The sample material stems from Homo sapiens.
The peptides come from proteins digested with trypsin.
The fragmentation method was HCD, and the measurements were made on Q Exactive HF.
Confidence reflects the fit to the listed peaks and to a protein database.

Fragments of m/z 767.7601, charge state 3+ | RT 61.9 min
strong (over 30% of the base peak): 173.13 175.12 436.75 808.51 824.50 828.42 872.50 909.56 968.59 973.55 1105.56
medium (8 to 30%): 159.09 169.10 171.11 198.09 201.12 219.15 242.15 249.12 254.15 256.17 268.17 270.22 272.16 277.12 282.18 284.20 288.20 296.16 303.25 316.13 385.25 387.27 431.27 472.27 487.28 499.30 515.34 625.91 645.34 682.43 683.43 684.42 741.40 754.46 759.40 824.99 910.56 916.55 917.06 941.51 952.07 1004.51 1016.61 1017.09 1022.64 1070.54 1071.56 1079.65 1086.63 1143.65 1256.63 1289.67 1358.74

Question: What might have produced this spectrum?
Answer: TVK(+56.03)SVGMIAGGTGITPM(+15.99)LQVIR
P(correct): 0.90
Alternatives: none

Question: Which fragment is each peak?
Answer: internal-GI = 171.11 | a2+ = 173.13 | y1+ = 175.12 | b2+ = 201.12 | internal-LQ = 242.15 | internal-K(+56.03)S-H2O = 254.15 | internal-K(+56.03)S = 272.16 | internal-VK(+56.03) = 284.20 | y2+ = 288.20 | b3+ = 385.25 | y3+ = 387.27 | b8++ = 436.75 | b4+ = 472.27 | y8++ = 487.28 | y4+ = 515.34 | b7-H2O+ = 741.40 | b7+ = 759.40 | y7-CH4SO+ = 808.51 | b17-H2O++ = 828.42 | b8+ = 872.50 | y8+ = 973.55 | y9-CH4SO+ = 1022.64 | y9+ = 1086.63 | y10+ = 1143.65 | y13+ = 1358.74